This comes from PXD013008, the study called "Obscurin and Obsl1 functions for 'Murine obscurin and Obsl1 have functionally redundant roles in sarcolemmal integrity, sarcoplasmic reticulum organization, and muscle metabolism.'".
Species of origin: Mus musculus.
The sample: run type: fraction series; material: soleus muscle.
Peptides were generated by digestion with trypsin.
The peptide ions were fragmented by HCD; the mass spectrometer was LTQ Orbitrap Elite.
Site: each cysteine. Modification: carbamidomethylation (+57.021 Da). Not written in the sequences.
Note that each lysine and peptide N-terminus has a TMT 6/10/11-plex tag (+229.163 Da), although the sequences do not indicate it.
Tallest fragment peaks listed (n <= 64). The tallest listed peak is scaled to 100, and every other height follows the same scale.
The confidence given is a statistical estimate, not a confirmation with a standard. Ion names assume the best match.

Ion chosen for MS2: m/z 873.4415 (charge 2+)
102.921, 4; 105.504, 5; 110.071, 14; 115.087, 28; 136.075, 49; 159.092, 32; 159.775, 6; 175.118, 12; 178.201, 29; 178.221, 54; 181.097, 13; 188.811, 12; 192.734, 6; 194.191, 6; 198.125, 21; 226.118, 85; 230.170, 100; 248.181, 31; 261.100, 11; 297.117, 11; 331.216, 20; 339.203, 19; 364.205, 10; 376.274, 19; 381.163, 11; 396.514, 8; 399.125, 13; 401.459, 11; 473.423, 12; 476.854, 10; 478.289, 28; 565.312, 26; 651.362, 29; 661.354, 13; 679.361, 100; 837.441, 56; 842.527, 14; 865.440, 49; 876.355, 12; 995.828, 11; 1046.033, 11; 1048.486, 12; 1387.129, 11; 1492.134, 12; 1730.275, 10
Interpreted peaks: 136.075 (immonium Y), 159.092 (immonium W), 230.170 (tag ion), 331.216 (b1), 339.203 (internal PQL), 478.289 (b2), 565.312 (b3), 651.362 (a4), 661.354 (b4-H2O), 679.361 (b4), 837.441 (a5), 865.440 (b5)
Proposed sequence: TFSNWPTYPQLY
Assignment confidence: 50%
Observed mass: 1744.868 Da